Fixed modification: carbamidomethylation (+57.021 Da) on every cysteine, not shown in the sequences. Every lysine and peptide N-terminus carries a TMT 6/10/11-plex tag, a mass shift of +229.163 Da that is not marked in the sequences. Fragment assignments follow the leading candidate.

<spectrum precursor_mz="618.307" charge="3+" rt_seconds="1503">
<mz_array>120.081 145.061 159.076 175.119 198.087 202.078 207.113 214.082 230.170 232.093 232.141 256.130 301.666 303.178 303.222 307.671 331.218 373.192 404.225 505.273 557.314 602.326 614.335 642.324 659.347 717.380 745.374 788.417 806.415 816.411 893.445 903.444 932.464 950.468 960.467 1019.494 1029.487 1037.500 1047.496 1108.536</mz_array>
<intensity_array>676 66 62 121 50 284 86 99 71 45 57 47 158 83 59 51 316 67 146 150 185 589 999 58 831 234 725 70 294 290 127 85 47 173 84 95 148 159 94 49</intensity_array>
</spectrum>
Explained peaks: {"y1": 175.12, "y2": 232.14, "y3": 303.18, "y4": 404.23, "y5": 505.27, "y6": 602.33, "y6^2": 301.67, "y7": 659.35, "y8": 806.42, "y9": 893.45, "y10": 950.47, "y11": 1037.50, "y12": 1108.54, "b1": 331.22, "b3": 557.31, "b4": 614.34, "b5": 745.37, "b6": 816.41, "b7": 903.44, "b8": 960.47, "b9": 1047.50, "y7-NH3": 642.32, "y10-H2O": 932.46, "y11-H2O": 1019.49, "b9-H2O": 1029.49, "a1": 303.22, "a5": 717.38, "a6": 788.42, "internal SG": 145.06, "internal AS": 159.08, "internal SGS-H2O": 214.08, "internal SGS": 232.09, "internal GPT": 256.13, "F immonium": 120.08, "tag ion": 230.17}
Putative peptide: TPEGMASGSFGPTTAGR
Posterior probability: 0.99
Other possibilities: -
Molecular formula: C75[13C]4H126N21[15N]O27S
Theoretical neutral mass: 1851.8988 Da
Backbone bonds with an ion: 15 of 16
Observed mass: 1851.899 Da
Residues the ladder does not order: P2-E3

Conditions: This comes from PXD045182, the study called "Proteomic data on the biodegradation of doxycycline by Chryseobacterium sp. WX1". This one is from Chryseobacterium sp. P567. Recorded for this sample: strain: WX1; material: cells; time: 24 h; medium: doxycycline degradation medium. The proteins underwent trypsin digestion. Measured on Orbitrap Exploris 480 (HCD).